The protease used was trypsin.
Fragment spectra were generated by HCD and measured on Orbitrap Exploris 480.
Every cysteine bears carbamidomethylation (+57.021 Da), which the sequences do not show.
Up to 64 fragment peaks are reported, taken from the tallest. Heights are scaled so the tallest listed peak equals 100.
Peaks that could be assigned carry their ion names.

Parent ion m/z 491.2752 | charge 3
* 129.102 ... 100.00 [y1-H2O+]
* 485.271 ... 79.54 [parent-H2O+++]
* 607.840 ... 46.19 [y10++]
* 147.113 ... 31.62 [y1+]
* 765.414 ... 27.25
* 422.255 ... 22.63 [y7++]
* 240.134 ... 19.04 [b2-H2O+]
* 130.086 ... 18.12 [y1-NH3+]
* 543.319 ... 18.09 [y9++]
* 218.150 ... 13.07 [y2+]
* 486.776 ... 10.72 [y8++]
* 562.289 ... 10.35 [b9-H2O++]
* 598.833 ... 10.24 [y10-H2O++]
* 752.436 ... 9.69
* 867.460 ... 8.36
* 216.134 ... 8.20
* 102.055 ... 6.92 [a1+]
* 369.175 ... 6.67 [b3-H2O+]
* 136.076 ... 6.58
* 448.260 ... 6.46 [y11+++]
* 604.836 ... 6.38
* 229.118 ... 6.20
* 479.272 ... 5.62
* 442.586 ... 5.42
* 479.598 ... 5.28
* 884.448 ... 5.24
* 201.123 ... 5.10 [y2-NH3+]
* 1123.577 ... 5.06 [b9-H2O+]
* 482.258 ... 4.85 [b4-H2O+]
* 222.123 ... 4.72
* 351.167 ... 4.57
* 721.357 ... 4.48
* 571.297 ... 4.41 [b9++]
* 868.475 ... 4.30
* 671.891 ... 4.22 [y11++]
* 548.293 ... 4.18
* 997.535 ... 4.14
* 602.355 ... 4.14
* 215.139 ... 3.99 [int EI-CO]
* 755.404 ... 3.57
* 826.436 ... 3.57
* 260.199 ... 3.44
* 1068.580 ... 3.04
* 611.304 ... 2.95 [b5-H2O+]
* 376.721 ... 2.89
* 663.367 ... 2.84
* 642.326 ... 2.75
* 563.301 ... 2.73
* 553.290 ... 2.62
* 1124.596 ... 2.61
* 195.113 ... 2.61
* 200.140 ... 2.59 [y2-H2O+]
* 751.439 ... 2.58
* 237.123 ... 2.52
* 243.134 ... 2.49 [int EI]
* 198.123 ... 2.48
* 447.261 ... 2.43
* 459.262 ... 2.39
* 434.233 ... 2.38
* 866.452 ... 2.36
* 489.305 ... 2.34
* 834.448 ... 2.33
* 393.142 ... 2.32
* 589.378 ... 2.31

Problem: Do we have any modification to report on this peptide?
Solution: No, there is none to report.

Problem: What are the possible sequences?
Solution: EKEIEIRNEIAK, probability 0.99